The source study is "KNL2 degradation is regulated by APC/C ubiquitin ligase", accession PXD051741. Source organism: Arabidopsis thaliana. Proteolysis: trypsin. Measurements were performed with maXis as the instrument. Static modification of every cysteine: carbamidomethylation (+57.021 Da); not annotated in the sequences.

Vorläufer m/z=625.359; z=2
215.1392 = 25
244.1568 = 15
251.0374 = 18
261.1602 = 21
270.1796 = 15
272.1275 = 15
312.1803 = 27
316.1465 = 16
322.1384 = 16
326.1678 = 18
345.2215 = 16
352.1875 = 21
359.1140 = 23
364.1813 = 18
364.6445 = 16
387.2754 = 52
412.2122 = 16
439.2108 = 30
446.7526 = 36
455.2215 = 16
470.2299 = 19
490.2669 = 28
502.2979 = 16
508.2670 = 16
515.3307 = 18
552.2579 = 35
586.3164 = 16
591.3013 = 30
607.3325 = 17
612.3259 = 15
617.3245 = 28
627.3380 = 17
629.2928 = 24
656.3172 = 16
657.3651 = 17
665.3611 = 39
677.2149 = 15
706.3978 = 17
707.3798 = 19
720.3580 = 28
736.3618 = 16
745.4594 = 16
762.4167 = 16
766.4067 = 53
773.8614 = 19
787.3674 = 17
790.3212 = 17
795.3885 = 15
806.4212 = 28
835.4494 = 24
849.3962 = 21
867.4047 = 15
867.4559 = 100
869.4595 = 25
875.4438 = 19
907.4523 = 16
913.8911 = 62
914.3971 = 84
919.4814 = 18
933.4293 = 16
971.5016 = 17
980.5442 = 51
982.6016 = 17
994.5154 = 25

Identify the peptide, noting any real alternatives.
GVLLTTYDIVR
Assignment confidence: 99%

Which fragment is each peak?
270.18 -> b3 | 387.28 -> y3 | 502.30 -> y4 | 665.36 -> y5 | 766.41 -> y6 | 867.46 -> y7 | 980.54 -> y8

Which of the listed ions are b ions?
b3.